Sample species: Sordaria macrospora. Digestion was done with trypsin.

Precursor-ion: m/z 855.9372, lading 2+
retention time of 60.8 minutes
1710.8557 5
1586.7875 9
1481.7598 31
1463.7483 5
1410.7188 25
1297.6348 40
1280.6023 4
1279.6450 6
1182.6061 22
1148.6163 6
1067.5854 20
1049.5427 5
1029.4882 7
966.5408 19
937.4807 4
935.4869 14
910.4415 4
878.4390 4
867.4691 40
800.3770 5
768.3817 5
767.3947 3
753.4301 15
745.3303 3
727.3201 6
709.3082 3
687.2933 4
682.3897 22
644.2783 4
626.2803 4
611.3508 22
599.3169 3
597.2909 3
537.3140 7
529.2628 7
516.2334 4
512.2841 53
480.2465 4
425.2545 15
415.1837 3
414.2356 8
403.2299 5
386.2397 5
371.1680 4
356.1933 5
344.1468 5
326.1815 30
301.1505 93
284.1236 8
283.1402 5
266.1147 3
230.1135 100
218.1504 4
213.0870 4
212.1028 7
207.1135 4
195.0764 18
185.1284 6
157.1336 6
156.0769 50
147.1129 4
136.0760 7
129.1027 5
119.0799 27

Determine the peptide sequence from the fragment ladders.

The neutral mass calculated from the precursor m/z 855.9372 and charge 2+ is 1709.860 Da.

y ions in order from the C-terminus, measured from water plus a proton (19.018):
y1 156.0769: +137.0591 = H
y3 326.1815: +170.1046 = tentatively A + V, or G + L/I, order unknown
y4 425.2545: +99.0730 = V
y5 512.2841: +87.0296 = S
y6 611.3508: +99.0667 = V
y7 682.3897: +71.0389 = A
y8 753.4301: +71.0404 = A
y9 867.4691: +114.0390 = N
y10 966.5408: +99.0717 = V
y11 1067.5854: +101.0446 = T
y12 1182.6061: +115.0207 = D
y13 1297.6348: +115.0287 = D
y14 1410.7188: +113.0840 = L/I
y15 1481.7598: +71.0410 = A
From the final y ion to the whole peptide (MH+): 229.11 = tentatively Q + T, order unknown

b-ion ladder, read starting at the N-terminus, from a single proton (1.007):
b2 230.1135: +229.1062 = tentatively Q + T, order unknown
b3 301.1505: +71.0370 = A
b4 414.2356: +113.0851 = L/I
b5 529.2628: +115.0272 = D
b7 745.3303: +216.0675 = tentatively D + T, or E + S, order unknown
b(n) 1029.4882: +284.1579 = tentatively Q + R, order unknown

That gives [gap 229.1062]ALDDTVNAAVSV[gap 170.1046]H; these steps do not settle the rest. Leu and Ile weigh the same, so both are written L.

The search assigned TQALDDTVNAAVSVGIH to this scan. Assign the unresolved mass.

TQ weighs 229.106, for the gap of 229.1062.
GI weighs 170.106, for the gap of 170.1046.
Its calculated mass is 1709.858 Da, and the precursor gives 1709.860.

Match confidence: 99%
What each peak is:
- 156.0769: y1
- 157.1336: internal AL-CO
- 185.1284: internal AL
- 212.1028: b2-H2O
- 213.0870: b2-NH3
- 230.1135: b2
- 283.1402: b3-H2O
- 284.1236: b3-NH3
- 301.1505: b3
- 326.1815: y3
- 344.1468: internal LDD
- 356.1933: internal VNAA
- 386.2397: a4
- 414.2356: b4
- 415.1837: internal ALDD
- 425.2545: y4
- 512.2841: y5
- 529.2628: b5
- 611.3508: y6
- 626.2803: b6-H2O
- 682.3897: y7
- 727.3201: b7-H2O
- 745.3303: b7
- 753.4301: y8
- 867.4691: y9
- 966.5408: y10
- 1029.4882: b10
- 1067.5854: y11
- 1182.6061: y12
- 1280.6023: y13-NH3
- 1297.6348: y13
- 1410.7188: y14
- 1463.7483: y15-H2O
- 1481.7598: y15